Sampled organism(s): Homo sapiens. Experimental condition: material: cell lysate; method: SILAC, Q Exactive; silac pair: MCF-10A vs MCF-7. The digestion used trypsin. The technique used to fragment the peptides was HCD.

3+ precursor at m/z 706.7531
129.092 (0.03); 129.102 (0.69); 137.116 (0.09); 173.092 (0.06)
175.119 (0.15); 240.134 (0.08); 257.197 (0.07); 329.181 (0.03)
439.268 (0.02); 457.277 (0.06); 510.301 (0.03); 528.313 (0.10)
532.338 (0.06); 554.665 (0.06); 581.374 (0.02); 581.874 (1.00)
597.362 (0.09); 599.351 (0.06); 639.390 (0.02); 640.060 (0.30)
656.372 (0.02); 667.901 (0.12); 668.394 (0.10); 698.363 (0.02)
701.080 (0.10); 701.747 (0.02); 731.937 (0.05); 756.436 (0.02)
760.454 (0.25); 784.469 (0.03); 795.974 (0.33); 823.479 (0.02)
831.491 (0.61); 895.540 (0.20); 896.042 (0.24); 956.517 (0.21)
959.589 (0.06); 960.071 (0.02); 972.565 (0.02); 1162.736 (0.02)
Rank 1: AEKKAAGKGDVPTKRPPVLR 99%
Molecular formula: C93H164N30O26; Calculated mass: 2117.2433 Da; Mass error: -2.8 ppm; Bond coverage: 12 of 19; Taxon: Homo sapiens
Interpreted peaks:
| m/z | ion |
|---|---|
| 173.09 | a2 |
| 175.12 | y1 |
| 257.20 | int KK |
| 329.18 | b3 |
| 439.27 | b4-18 |
| 457.28 | b4 |
| 510.30 | b5-18 |
| 528.31 | b5 |
| 532.34 | y9^2 |
| 581.37 | y5 |
| 581.87 | y10^2 |
| 597.36 | y17^3 |
| 599.35 | b6 |
| 639.39 | y11^2 |
| 640.06 | y18^3 |
| 656.37 | b7 |
| 667.90 | y12^2 |
| 701.08 | parent-17^3 |
| 731.94 | y13^2 |
| 760.45 | y14^2 |
| 784.47 | b8 |
| 795.97 | y15^2 |
| 823.48 | b9-18 |
| 831.49 | y16^2 |
| 895.54 | y17^2 |
| 896.04 | y17^2+i |
| 956.52 | b10 |
| 959.59 | y18^2 |
| 972.57 | b19^2 |
| 1162.74 | y10 |